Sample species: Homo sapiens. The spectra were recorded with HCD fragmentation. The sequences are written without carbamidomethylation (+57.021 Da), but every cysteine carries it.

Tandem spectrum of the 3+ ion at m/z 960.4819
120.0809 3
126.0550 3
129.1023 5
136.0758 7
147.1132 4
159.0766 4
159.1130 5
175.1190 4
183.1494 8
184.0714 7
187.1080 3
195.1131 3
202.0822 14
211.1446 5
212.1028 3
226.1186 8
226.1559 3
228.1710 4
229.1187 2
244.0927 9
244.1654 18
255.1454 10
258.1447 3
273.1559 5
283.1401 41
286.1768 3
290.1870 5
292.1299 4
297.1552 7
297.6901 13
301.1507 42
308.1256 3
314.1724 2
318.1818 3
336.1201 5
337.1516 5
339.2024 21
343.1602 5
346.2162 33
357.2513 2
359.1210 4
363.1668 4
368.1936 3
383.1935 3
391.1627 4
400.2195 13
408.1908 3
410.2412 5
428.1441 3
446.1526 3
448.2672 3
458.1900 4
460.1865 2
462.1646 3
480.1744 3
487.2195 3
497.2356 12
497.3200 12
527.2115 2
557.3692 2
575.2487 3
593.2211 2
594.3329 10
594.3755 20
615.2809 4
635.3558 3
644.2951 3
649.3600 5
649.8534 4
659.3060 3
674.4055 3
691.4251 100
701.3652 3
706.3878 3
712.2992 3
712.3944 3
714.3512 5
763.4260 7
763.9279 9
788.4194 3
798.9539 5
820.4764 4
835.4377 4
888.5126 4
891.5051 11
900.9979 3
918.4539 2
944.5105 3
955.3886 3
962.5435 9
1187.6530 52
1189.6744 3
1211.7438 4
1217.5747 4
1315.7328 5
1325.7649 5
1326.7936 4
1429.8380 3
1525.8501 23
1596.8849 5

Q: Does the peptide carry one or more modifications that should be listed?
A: The answer is yes: carbamylation on the N-terminus.

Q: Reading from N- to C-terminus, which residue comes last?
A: Lysine [K].

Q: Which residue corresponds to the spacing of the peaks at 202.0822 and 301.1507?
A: The match is valine (V): gap 99.0685, residue mass 99.0684.

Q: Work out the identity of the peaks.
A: 147.1132 -> y1 +K, 244.1654 -> y2 +P, 497.3200 -> y4 +PR, 594.3755 -> y5 +P, 297.6901 -> y5 2+, 691.4251 -> y6 +P, 346.2162 -> y6 2+, 820.4764 -> y7 +E, 891.5051 -> y8 +A, 962.5435 -> y9 +A, 1187.6530 -> y11 +PQ, 594.3329 -> y11 2+, 1525.8501 -> y14 +PLQ, 763.4260 -> y14 2+, 1596.8849 -> y15 +A, 798.9539 -> y15 2+, 900.9979 -> y17 2+ +GF, 944.5105 -> y18 2+ +S, 202.0822 -> b2 +[Carbamyl]-AS, 301.1507 -> b3 +V, 400.2195 -> b4 +V, 129.1023 -> y1-H2O, 226.1559 -> y2-H2O, 674.4055 -> y6-NH3, 649.3600 -> y12-H2O 2+, 649.8534 -> y12-NH3 2+, 706.3878 -> y13-NH3 2+, 184.0714 -> b2-H2O, 283.1401 -> b3-H2O, 497.2356 -> b5-H2O, 273.1559 -> a3, 159.1130 -> internal SV-CO, 183.1494 -> internal PL-CO, 187.1080 -> internal SV, 195.1131 -> internal PP, 211.1446 -> internal PL, 226.1186 -> internal QP, 244.0927 -> internal DQ, 286.1768 -> internal SVV, 292.1299 -> internal FSG, 297.1552 -> internal PQA, 314.1724 -> internal VVD, 339.2024 -> internal PLQ, 343.1602 -> internal VDQ, 359.1210 -> internal DQD, 363.1668 -> internal SGFA, 368.1936 -> internal PQAA, 410.2412 -> internal APLQ, 446.1526 -> internal DQDS, 448.2672 -> internal PPPR, 458.1900 -> internal VDQD, 635.3558 -> internal PLQPQA, 120.0809 -> imm F, 763.9279 -> y14 2+ 13C

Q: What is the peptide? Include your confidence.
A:
#1 [Carbamyl]-ASVVDQDSFSGFAPLQPQAAEPPPRPK, high